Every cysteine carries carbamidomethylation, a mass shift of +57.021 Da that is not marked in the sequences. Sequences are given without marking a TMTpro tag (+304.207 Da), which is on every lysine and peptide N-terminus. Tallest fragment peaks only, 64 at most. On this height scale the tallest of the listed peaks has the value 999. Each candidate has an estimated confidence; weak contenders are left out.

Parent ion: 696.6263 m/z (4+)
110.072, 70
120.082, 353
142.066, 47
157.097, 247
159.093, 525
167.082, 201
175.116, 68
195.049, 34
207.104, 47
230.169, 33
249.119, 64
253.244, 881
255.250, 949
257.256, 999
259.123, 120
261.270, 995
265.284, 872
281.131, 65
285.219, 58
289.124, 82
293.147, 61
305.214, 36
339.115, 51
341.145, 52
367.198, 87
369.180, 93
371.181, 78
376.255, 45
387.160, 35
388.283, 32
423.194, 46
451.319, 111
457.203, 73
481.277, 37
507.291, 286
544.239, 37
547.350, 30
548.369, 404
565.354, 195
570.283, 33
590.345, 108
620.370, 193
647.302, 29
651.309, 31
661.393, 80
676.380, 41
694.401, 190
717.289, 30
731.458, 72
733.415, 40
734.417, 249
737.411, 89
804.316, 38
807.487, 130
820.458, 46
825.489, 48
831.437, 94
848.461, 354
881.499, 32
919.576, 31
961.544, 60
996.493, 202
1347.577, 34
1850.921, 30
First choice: AMLNNLVSPSSGQMELLENK [almost certain, 99%]
Precursor error: -3.4 ppm
Cleavages seen: 9 of 19
Precursor neutral mass: 2782.476 Da
Fragment assignments: 305.214 (whole tag) | 376.255 (b1) | 451.319 (y1) | 507.291 (b2) | 547.350 (y2-H2O) | 620.370 (b3) | 694.401 (y3) | 734.417 (b4) | 807.487 (y4) | 831.437 (b5-NH3) | 848.461 (b5) | 961.544 (b6)

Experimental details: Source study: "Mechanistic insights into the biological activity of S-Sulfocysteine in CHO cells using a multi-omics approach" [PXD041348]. Source species: Cricetulus griseus. Sample details: run type: fraction series; strain: CHO-K1 GS; material: cells; extract: tryptic peptides, high pH reversed-phase fraction; fraction: fraction 3. The peptides result from digestion with trypsin. Run on timsTOF Pro.